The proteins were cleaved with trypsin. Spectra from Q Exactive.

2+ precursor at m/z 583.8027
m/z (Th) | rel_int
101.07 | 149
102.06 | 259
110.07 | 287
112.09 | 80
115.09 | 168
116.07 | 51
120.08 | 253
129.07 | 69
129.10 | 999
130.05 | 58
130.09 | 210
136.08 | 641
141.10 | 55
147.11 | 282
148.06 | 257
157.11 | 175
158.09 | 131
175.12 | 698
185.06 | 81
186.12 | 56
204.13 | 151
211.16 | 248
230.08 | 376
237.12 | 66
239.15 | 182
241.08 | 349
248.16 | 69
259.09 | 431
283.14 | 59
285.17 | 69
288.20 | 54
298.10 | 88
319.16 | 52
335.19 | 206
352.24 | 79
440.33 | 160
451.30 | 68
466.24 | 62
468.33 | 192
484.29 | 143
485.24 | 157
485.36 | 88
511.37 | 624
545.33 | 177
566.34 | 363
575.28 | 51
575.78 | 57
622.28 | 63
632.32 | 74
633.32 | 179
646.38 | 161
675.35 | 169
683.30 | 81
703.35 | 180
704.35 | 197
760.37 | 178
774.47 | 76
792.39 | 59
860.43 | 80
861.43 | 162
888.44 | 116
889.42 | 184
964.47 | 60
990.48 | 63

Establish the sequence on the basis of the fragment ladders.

With a charge of 2+, the precursor at m/z 583.8027 amounts to 1165.591 Da as a neutral molecule.

y ions in order from the C-terminus, measured from water plus a proton (19.018):
y1 147.11: +128.09 = K
y2 248.16: +101.05 = T
y3 335.19: +87.03 = S
y5 545.33: +210.14 = a gap that could be L/I + P
y6 646.38: +101.05 = T
y7 774.47: +128.09 = K
Step from the final y ion to the whole peptide (MH+): 392.13 = a gap, not read here

Reading the b ions from the N-terminus, with a proton (1.007) as the start:
b2 230.08: +229.07 = a gap that could be D + N
b 622.28: +392.20 = a gap, not read here

The complement of y 774.47 lies 163.06 from b 230.08: Y

So far the sequence reads [229.07 Da]YKT[210.14 Da]STK, with masses in place of the unread parts.

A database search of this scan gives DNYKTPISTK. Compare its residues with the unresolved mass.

- DN: calculated 229.070, observed 229.07
- PI: calculated 210.137, observed 210.14
Its calculated mass is 1165.598 Da, and the precursor gives 1165.591.

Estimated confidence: probable
Interpreted peaks: 129.10 [y1-H2O], 136.08 [Y immonium], 230.08 [b2], 147.11 [y1], 130.09 [y1-NH3], 335.19 [y3], 545.33 [y5], 646.38 [y6], 774.47 [y7], 248.16 [y2], 622.28 [b5]